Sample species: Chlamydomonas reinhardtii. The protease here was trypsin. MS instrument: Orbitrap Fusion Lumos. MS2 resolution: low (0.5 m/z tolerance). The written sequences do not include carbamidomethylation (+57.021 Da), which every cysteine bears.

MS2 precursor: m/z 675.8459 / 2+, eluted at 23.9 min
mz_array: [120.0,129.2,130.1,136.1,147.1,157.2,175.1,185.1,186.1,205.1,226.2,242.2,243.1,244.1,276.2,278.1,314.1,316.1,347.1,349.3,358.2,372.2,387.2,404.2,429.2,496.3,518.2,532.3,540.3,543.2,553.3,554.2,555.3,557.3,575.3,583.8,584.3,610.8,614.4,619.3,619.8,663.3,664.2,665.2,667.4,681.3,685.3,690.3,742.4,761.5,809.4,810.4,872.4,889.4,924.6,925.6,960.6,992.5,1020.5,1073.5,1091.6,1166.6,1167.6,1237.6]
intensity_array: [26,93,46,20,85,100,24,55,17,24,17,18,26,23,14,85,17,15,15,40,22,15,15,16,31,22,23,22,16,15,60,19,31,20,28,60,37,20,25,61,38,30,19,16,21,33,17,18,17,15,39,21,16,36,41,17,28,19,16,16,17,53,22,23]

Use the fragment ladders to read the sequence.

The precursor sits at m/z 675.8459 with charge 2+, so the neutral mass is 1349.677 Da.

y series, read from the C-terminus, starting from water plus a proton (19.018):
y1 147.1: +128.1 = K/Q
y2 278.1: +131.0 = M
y3 349.3: +71.2 = A
y4 496.3: +147.0 = F
y5 553.3: +57.0 = G
y6 681.3: +128.0 = K/Q
y7 809.4: +128.1 = K/Q
y8 924.6: +115.2 = D
y? 1166.6: +242.0 = possibly E + L/I, or K/Q + N (order not shown)
y? 1237.6: +71.0 = A
From the final y ion to the whole peptide (MH+): 113.1 = L/I

From a start of one proton (1.007), the b ions read from the N-terminal end:
b2 185.1: +184.1 = possibly A + L/I, or P + S (order not shown)
b3 242.2: +57.1 = G
b? 1073.5: +831.3 = residues not identified by this step
Last b ion to whole peptide (MH+, less water): 259.2 = possibly C(+57.02) + V, or K/Q + M (order not shown)

Across the two ladders, b 242.2 to the complement of y 924.6: 184.9 = possibly A + N, or G + K/Q (order not shown)

Together the steps give LAG<gap 184.9>D(K/Q)(K/Q)GFAM(K/Q), with each open stretch written as its mass. L stands for leucine or isoleucine, which have the same mass.

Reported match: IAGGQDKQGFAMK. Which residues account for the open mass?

GQ weighs 185.080, for the gap of 184.9.
Total: 1349.676 Da calculated, 1349.677 Da from the precursor.

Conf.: confident
Peak assignments:
immonium F 120.0
y1-H2O 129.2
y1 147.1
a2 157.2
b2 185.1
b3 242.2
y2 278.1
y3 349.3
y4 496.3
y5 553.3
y5 M+1 554.2
y10 2+ 555.3
y11 2+ 583.8
y12 2+ 619.3
y6 681.3
y7 809.4
y7 M+1 810.4
y8 924.6
y8 M+1 925.6
b11 1073.5
y11 1166.6
y11 M+1 1167.6
y12 1237.6